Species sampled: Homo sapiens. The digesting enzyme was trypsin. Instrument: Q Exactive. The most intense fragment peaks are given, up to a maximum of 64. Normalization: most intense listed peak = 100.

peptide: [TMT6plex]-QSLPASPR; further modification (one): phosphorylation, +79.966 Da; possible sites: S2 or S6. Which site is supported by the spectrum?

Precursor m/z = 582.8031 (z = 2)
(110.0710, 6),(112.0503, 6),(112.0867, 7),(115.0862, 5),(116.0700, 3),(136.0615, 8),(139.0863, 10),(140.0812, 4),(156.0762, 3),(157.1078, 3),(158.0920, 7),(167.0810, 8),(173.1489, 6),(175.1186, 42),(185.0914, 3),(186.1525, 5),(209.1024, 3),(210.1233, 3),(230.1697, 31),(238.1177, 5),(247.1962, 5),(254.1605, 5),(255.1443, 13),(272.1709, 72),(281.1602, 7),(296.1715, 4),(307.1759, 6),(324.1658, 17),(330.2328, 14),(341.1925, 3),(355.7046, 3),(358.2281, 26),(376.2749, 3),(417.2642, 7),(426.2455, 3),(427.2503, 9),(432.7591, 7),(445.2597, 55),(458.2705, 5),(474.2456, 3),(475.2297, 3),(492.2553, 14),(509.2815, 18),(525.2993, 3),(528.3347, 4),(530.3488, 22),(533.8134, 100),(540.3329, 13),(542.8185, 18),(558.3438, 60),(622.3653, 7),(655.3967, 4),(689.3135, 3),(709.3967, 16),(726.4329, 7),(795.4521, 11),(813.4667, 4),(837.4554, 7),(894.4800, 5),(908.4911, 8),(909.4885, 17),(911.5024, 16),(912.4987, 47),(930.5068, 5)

S6 bears the modification, and the peptide is [TMT6plex]-QSLPAS[Phospho]PR. Take b2 at 445.2597, b3 at 558.3438 and b5 at 726.4329: this evidence fits S6 and not S2.

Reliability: high, 99%
Peaks accounted for: y1 = 175.1186, y2 = 272.1709, b1 = 358.2281, b2 = 445.2597, b3 = 558.3438, b4 = 655.3967, b5 = 726.4329, y1-H2O = 157.1078, y1-NH3 = 158.0920, y2-H2O = 254.1605, y2-NH3 = 255.1443, y3-H3PO4 = 341.1925, y5-H3PO4 = 509.2815, y6-H3PO4 = 622.3653, b2-H2O = 427.2503, b3-H2O = 540.3329, b6-H3PO4 = 795.4521, a1 = 330.2328, a2 = 417.2642, a3 = 530.3488, parent-H3PO4²⁺ = 533.8134, immonium R-NH3 = 112.0867, intact tag = 230.1697